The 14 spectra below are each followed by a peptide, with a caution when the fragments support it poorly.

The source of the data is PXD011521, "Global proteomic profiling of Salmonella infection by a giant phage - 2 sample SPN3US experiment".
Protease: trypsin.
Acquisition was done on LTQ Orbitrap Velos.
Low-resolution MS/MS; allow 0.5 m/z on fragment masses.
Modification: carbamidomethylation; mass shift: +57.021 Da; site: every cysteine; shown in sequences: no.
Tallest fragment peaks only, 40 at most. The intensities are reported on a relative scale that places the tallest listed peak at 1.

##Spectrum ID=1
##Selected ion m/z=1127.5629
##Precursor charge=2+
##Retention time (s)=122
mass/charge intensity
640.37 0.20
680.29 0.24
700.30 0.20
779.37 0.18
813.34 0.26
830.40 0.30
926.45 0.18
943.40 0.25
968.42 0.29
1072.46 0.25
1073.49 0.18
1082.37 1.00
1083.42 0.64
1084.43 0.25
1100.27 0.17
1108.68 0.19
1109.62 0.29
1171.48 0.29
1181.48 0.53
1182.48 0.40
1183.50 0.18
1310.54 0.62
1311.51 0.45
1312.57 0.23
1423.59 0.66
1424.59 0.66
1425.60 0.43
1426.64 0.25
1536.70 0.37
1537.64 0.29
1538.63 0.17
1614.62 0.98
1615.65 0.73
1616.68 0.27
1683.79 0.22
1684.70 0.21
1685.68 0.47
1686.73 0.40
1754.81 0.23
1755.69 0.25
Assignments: 680.29 = y6+, 968.42 = y8+ +CQ, 1082.37 = y9+ +N, 1181.48 = y10+ +V, 1310.54 = y11+ +E, 1423.59 = y12+ +L, 1536.70 = y13+ +I, 1683.79 = y14+ +F, 1754.81 = y15+ +A, 830.40 = b8+, 943.40 = b9+ +L, 1072.46 = b10+ +E, 1171.48 = b11+ +V, 700.30 = b7-NH3+, 813.34 = b8-NH3+, 926.45 = b9-NH3+, 1073.49 = b10+ M+1, 1083.42 = y9+ M+1, 1182.48 = y10+ M+1, 1311.51 = y11+ M+1, 1424.59 = y12+ M+1, 1537.64 = y13+ M+1, 1684.70 = y14+ M+1, 1755.69 = y15+ M+1
Best candidate: IDGNVAFILEVNCQTDFVAK via the M+1 peak (confidence 90%)
Formula: C100H157N25O32S
Backbone bonds with an ion: 9 of 19
Order not shown by the fragments: I1-V5, C13-Q14, T15-K20

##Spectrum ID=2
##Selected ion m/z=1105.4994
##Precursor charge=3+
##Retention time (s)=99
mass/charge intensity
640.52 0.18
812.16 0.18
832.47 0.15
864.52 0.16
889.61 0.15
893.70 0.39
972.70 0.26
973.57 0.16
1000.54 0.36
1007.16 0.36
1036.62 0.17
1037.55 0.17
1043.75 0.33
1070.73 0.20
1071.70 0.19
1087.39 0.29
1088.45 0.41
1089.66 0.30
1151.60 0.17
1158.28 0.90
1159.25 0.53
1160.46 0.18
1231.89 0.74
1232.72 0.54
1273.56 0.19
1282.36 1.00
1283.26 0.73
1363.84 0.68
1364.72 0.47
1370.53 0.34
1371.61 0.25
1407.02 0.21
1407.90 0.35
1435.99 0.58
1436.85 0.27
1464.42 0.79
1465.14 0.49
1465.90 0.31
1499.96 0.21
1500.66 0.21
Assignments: 864.52 = y7+, 1036.62 = y9+ +TA, 1151.60 = y10+ +D, 640.52 = y11++ +K, 1070.73 = y18++, 1407.02 = y24++, 1088.45 = b11+
Best candidate: STEAGGSYTFSSQNIYDQVKDTANDVFDVR (confidence 90%)
Formula: C142H212N38O54
Precursor mass error: -7.5 ppm
Backbone bonds with an ion: 7 of 29
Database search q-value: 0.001
Order not shown by the fragments: S1-G6, S7-S11, Q13-V19, T22-A23, N24-R30

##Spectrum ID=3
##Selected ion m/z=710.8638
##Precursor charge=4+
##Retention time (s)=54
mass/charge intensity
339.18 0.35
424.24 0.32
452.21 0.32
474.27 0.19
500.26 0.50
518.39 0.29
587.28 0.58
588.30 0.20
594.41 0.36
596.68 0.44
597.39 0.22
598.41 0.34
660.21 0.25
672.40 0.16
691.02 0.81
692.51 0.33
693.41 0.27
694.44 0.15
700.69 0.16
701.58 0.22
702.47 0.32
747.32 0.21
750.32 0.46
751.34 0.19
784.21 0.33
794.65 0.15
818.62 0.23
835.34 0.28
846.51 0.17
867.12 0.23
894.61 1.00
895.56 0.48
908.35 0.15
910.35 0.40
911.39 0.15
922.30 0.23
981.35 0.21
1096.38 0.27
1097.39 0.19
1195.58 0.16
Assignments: 474.27 = y4+, 660.21 = y6+ +AD, 747.32 = y7+ +S, 846.51 = y8+ +V, 594.41 = y11++ +PED, 894.61 = y16++, 596.68 = y16+++, 794.65 = y22+++, 597.39 = b5+, 750.32 = b7-NH3+, 908.35 = b9-NH3+, 818.62 = b15-H2O++, 867.12 = b16-H2O++ or y24+++, 751.34 = b7-NH3+ M+1
Best candidate: QLAM(ox)HVAASKPEFVKPEDVSADVVEK (confidence 90%)
Formula: C125H202N32O41S
Precursor mass error: -5.8 ppm
Backbone bonds with an ion: 8 of 25
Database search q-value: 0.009
Order not shown by the fragments: Q1-M4, V6-K10, P11-K15, P16-D18, A21-D22, V23-K26

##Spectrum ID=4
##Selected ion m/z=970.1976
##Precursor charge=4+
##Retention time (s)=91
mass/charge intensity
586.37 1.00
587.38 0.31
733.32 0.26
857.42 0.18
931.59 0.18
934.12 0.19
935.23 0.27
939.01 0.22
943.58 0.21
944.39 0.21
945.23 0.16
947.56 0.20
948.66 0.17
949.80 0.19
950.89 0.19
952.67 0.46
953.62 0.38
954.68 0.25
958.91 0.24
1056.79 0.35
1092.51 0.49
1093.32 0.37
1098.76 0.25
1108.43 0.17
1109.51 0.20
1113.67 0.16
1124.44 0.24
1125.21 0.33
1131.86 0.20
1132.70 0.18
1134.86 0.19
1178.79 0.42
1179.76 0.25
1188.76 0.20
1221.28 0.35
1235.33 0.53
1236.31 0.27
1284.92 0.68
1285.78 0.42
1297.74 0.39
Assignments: 586.37 = y6+, 733.32 = y7+ +M(ox), 1108.43 = y11+, 1188.76 = y35+++, 1178.79 = b24++, 1235.33 = b25++ +I, 1284.92 = b26++ +V, 1297.74 = b13-H2O+, 587.38 = y6+ M+1
Best candidate: TGVGYPQLSAVIECADAAHGLGGMIVSDGGCTM(ox)PGDVAK (confidence 55%) or anything else (confidence 45%)

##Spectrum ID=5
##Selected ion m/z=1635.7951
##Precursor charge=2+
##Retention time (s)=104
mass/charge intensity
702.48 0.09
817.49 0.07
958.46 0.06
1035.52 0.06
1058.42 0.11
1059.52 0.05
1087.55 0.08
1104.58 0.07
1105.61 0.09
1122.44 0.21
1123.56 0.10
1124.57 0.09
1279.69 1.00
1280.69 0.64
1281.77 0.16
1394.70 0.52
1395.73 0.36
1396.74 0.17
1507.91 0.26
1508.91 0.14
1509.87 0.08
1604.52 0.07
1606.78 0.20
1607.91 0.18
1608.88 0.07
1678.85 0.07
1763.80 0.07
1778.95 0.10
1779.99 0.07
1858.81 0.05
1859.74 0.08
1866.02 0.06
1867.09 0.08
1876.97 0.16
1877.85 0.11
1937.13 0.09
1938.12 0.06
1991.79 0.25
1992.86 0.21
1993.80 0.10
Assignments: 702.48 = y6+, 817.49 = y7+ +D, 1035.52 = y9+ +FA, 1279.69 = y11+ +PF, 1394.70 = y12+ +D, 1507.91 = y13+ +I, 1606.78 = y14+ +V, 1778.95 = y16+ +TA, 1866.02 = y17+ +S, 1937.13 = y18+ +A, 1122.44 = b10+, 1763.80 = b17+, 1876.97 = b18+ +I, 1991.79 = b19+ +D, 958.46 = b9-NH3+, 1104.58 = b10-H2O+, 1105.61 = b10-NH3+, 1858.81 = b18-H2O+, 1859.74 = b18-NH3+, 1123.56 = b10+ M+1, 1280.69 = y11+ M+1, 1395.73 = y12+ M+1, 1508.91 = y13+ M+1, 1607.91 = y14+ M+1, 1779.99 = y16+ M+1, 1867.09 = y17+ M+1, 1877.85 = b18+ M+1, 1938.12 = y18+ M+1, 1992.86 = b19+ M+1
Best candidate: GINESDM(ox)VLM(ox)PDASTAVIDPFFADSTLIIR (confidence 90%)
Formula: C143H228N34O49S2
Precursor mass error: -2.4 ppm
Backbone bonds with an ion: 11 of 29
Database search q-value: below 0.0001
Order not shown by the fragments: G1-M10, P11-D12, T15-A16, P20-F21, F22-A23, S25-R30

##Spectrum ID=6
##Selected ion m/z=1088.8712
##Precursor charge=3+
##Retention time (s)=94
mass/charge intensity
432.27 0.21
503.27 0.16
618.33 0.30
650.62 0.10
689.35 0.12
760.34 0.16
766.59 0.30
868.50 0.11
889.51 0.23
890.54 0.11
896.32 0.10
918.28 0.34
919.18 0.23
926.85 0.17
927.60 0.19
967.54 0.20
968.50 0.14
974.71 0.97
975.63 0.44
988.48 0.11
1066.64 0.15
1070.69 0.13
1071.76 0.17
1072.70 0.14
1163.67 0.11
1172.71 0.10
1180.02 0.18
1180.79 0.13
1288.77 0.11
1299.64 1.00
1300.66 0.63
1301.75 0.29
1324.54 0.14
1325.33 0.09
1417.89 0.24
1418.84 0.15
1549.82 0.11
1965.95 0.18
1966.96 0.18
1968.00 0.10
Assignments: 432.27 = y3+ +CPR, 503.27 = y4+ +A, 618.33 = y5+ +D, 689.35 = y6+ +A, 760.34 = y7+ +A, 889.51 = y8+ +E, 988.48 = y9+ +V, 1299.64 = y12+ +PIT, 650.62 = y12++, 896.32 = b8+, 967.54 = b9+ +A, 1163.67 = b11+ +PV, 1549.82 = b15+, 926.85 = b18++ +SDT, 1965.95 = b19+ +L, 1288.77 = b25++, 1324.54 = b26++ +A, 766.59 = b15-H2O++, 918.28 = b18-H2O++, 974.71 = b19-H2O++, 868.50 = a8+, 890.54 = y8+ M+1, 968.50 = b9+ M+1, 1300.66 = y12+ M+1, 1966.96 = b19+ M+1
Best candidate: APLQEPEMAPVTATISDTLPITVEAADACPR (confidence 90%)
Formula: C140H230N36O49S2
Precursor mass error: -4.2 ppm
Backbone bonds with an ion: 13 of 30
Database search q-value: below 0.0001
Order not shown by the fragments: A1-M8, P10-V11, T12-I15, S16-T18, P20-T22, C29-R31

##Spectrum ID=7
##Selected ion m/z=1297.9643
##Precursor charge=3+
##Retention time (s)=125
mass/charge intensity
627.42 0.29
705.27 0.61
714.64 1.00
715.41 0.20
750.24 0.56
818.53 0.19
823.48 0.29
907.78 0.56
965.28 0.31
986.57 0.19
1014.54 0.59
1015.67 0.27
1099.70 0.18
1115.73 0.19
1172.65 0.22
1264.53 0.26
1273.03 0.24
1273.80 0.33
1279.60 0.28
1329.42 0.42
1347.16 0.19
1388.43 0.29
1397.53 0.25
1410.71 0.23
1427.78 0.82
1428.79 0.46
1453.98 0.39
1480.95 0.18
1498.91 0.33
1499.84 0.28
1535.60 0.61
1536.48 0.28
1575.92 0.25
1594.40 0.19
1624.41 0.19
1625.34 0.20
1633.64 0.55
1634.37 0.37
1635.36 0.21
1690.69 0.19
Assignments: 705.27 = y7+, 818.53 = y8+ +I, 1014.54 = y10+ +PV, 1115.73 = y11+ +T, 1273.80 = y13+ +TG, 1427.78 = y15+ +PG, 714.64 = y15++, 1498.91 = y16+ +A, 750.24 = y16++, 907.78 = y19++ +PAF, 965.28 = y20++ +D, 1397.53 = y27++, 1453.98 = y28++ +L, 1535.60 = y29++ +Y, 1633.64 = y31++ +PV, 627.42 = b6+, 823.48 = b8+ +PV, 986.57 = b9+ +Y, 1099.70 = b10+ +L, 1575.92 = b14+, 1594.40 = b30++, 1480.95 = y16-H2O+, 1388.43 = y27-H2O++, 1624.41 = y31-H2O++, 1172.65 = y12+ or a11+, 1273.03 = y25++ or b23-H2O++, 1015.67 = y10+ M+1, 1428.79 = y15+ M+1, 1499.84 = y16+ M+1
Best candidate: (pyro)-QIVGDMPVYLTFDIDCLDPAFAPGTGTPVIGGLTSDR (confidence 90%)
Formula: C174H267N41O56S2
Precursor mass error: -0.9 ppm
Backbone bonds with an ion: 14 of 36
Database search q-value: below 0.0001
Order not shown by the fragments: Q1-M6, P7-V8, T11-I14, D15-L17, P19-F21, P23-G24, T25-G26, P28-V29, G31-R37

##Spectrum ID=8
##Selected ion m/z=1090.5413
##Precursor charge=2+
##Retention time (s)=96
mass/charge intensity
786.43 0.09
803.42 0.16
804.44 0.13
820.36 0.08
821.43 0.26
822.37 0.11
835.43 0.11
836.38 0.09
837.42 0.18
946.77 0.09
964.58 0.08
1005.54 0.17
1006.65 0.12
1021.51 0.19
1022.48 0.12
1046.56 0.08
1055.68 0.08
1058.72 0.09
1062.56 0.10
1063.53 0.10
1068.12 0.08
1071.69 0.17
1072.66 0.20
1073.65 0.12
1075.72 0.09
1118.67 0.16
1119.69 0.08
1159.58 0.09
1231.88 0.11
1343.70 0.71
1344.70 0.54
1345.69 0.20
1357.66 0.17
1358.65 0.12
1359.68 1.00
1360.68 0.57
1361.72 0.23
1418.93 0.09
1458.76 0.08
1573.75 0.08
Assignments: 964.58 = y9+, 1021.51 = y10+ +G, 1359.68 = y13+ +PQI, 1458.76 = y14+ +V, 821.43 = b7+, 1046.56 = b9+ +PQ, 1159.58 = b10+ +I, 803.42 = b7-H2O+, 822.37 = b7+ M+1, 1022.48 = y10+ M+1, 1360.68 = y13+ M+1
Best candidate: YTTEINVPQIGGVM(ox)QMLGGR (confidence 65%) or YTTEINVPQIGGVMQM(ox)LGGR (confidence 25%)
Too few site-determining ions to place the modification firmly.

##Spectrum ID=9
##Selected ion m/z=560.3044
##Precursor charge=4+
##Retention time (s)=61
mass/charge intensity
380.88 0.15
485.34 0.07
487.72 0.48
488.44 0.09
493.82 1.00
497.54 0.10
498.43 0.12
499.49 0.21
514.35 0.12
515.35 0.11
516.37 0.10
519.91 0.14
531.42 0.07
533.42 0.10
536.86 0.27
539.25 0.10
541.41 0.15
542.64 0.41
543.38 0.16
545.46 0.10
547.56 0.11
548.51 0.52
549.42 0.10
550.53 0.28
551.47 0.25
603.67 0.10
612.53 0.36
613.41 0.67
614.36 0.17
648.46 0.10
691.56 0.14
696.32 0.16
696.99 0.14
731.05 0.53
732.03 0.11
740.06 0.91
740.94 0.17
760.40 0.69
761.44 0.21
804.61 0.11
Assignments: 548.51 = y11++, 612.53 = y12++ +Q, 691.56 = y14++ +SA, 740.06 = y15++ +P, 493.82 = y15+++, 542.64 = y16+++ +F, 514.35 = b5+, 613.41 = b6+ +V, 760.40 = b7+ +F, 380.88 = b7++, 614.36 = b6+ M+1, 761.44 = b7+ M+1
Best candidate: KLNSAVFPSAQGGPLM(ox)HVIAGK (confidence 90%)
Formula: C100H164N28O28S
Precursor mass error: -4.7 ppm
Backbone bonds with an ion: 6 of 21
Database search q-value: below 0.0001
Order not shown by the fragments: K1-A5, S9-A10, G12-K22

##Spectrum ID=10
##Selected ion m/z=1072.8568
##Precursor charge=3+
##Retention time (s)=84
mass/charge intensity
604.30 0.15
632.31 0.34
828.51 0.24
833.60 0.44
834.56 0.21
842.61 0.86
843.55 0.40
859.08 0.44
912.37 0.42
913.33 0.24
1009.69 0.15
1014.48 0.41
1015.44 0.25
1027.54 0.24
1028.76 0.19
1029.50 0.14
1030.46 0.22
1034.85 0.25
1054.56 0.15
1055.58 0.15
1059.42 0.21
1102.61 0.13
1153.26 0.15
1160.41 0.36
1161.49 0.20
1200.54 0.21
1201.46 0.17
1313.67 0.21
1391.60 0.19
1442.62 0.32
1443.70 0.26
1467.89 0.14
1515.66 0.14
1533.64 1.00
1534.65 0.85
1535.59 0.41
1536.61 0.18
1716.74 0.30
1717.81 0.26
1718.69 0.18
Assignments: 912.37 = y8+, 1059.42 = y9+ +F, 1160.41 = y10+ +T, 1533.64 = y13+ +PYI, 1034.85 = y27+++, 632.31 = b5+, 828.51 = b7+ +PV, 1014.48 = b9+ +AD, 1200.54 = b11+ +AD, 1313.67 = b12+ +L, 1442.62 = b13+ +E, 842.61 = b15++ +KL, 1029.50 = b18++ +PYI, 1153.26 = b20++ +TF, 1515.66 = y13-H2O+, 833.60 = b15-H2O++, 604.30 = a5+, 913.33 = y8+ M+1, 1015.44 = b9+ M+1, 1161.49 = y10+ M+1, 1201.46 = b11+ M+1, 1443.70 = b13+ M+1, 1534.65 = y13+ M+1
Best candidate: DRFNVPVADADLEKLPYITFPEGSEEHK (confidence 45%) or DRFNVPVADADIEKLPYITFPEGSEEHK (confidence 45%)
These differ only by I and L, which have the same mass.

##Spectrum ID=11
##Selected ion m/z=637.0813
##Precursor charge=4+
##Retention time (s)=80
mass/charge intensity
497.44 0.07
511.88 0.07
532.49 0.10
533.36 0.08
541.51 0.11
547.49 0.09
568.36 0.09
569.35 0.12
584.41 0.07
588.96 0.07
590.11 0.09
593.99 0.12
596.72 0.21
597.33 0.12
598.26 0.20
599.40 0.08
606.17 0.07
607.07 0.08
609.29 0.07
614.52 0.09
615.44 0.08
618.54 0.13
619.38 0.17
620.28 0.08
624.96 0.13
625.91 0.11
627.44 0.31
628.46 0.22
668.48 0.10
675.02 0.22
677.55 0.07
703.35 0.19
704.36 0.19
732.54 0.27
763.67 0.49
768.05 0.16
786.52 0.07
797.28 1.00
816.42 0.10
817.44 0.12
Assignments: 614.52 = y5+, 511.88 = y9++, 675.02 = y13++, 732.54 = y14++ +D, 768.05 = y15++ +A, 763.67 = y22+++, 797.28 = y23+++ +T, 677.55 = b14++, 668.48 = b14-H2O++ or y6-NH3+
Best candidate: GVTPVHFDSAADGVVAAHEAVNLLR (confidence 90%)
Formula: C112H177N33O35
Precursor mass error: -4.9 ppm
Backbone bonds with an ion: 8 of 24
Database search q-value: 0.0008
Order not shown by the fragments: G1-V2, P4-A10, G13-V14, V15-A16, A17-A20, V21-R25

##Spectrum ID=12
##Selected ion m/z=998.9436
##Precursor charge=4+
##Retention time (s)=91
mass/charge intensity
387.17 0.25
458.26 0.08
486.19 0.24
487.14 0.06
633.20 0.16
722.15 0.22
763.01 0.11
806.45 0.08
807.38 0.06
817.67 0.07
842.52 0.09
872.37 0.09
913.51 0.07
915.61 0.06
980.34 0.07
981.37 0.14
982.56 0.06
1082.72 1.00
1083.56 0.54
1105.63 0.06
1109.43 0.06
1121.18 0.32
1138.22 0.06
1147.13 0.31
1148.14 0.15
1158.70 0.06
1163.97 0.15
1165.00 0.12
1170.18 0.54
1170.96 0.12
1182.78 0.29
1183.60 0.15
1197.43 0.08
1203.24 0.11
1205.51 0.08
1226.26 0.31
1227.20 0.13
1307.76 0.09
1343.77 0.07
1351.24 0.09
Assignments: 806.45 = y13++, 913.51 = y15++ +DV, 1082.72 = y18++ +PQL, 722.15 = y18+++, 1147.13 = y19++ +E, 1226.26 = y21++ +SA, 817.67 = y21+++, 1307.76 = y22++ +Y, 872.37 = y22+++, 1351.24 = y23++ +S, 1121.18 = y29+++, 1170.18 = y30+++ +F, 1203.24 = y31+++ +V, 387.17 = b3+ +(pyro)-QFQ, 486.19 = b4+ +V, 633.20 = b5+ +F, 1205.51 = b10+, 1138.22 = y19-H2O++, 458.26 = a4+, 1182.78 = y20++ or b21-H2O++, 487.14 = b4+ M+1
Best candidate: (pyro)-QFQVFNDQNTSSYSAEPQLDVNYYHNDLGPFDTR (confidence 90%)
Formula: C177H246N46O61
Precursor mass error: -2.7 ppm
Backbone bonds with an ion: 11 of 33
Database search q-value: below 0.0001
Order not shown by the fragments: Q1-Q3, N6-T10, S14-A15, P17-L19, D20-V21, N22-R34

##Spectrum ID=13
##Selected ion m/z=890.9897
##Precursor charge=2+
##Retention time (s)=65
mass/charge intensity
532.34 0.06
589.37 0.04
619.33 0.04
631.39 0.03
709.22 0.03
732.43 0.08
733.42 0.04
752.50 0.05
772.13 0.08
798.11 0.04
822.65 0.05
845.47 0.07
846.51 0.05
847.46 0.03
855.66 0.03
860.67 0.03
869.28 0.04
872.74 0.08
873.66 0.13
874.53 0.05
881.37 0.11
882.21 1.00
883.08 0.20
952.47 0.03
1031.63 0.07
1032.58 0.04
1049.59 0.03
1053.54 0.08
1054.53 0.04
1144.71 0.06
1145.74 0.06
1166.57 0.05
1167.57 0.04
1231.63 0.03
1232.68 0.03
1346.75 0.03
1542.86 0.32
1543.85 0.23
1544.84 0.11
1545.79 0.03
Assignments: 532.34 = y5+, 631.39 = y6+ +V, 845.47 = y8+ +LT, 1144.71 = y11+ +ISV, 1346.75 = y13+ +SD, 1542.86 = y15+ +PV, 772.13 = y15++, 822.65 = y16++ +T, 1049.59 = b10+, 619.33 = b6-H2O+, 1231.63 = b12-H2O+, 882.21 = prec-H2O++, 846.51 = y8+ M+1, 1145.74 = y11+ M+1, 1543.85 = y15+ M+1
Best candidate: HTPVSDISVLTVGQSLK (confidence 99%)
Formula: C78H133N21O26
Precursor mass error: -4.6 ppm
Backbone bonds with an ion: 8 of 16
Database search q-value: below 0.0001
Order not shown by the fragments: P3-V4, S5-D6, I7-V9, G13-K17

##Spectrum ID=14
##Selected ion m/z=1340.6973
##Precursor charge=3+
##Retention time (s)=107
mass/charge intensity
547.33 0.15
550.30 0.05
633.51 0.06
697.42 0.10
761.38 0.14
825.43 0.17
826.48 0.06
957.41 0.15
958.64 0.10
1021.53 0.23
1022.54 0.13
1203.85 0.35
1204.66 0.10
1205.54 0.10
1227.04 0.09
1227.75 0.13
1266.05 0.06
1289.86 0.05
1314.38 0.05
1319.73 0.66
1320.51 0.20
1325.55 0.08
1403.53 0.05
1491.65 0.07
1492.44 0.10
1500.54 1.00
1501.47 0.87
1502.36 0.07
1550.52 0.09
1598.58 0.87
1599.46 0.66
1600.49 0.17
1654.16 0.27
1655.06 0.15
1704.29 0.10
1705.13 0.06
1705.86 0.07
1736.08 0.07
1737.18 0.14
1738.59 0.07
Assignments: 547.33 = y5+, 1203.85 = y22++, 1289.86 = y24++ +GD, 1325.55 = y25++ +A, 1403.53 = y27++ +GV, 1500.54 = y29++ +PP, 1598.58 = y31++ +PV, 1736.08 = y33++ +M(ox)Q, 1227.04 = y35+++ +AH, 550.30 = b5+, 697.42 = b6+ +M(ox), 825.43 = b7+ +Q, 1021.53 = b9+ +PV, 1737.18 = b33++, 826.48 = b7+ M+1, 1022.54 = b9+ M+1
Best candidate: ILDAHM(ox)QPVPPGVAGDLYLTGIQLAQGYLGRPDLTASR (confidence 90%)
Formula: C179H287N49O54S
Precursor mass error: -5.9 ppm
Backbone bonds with an ion: 10 of 37
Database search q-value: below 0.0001
Order not shown by the fragments: I1-D3, A4-H5, P8-V9, G12-V13, G15-D16, L17-D33, L34-R38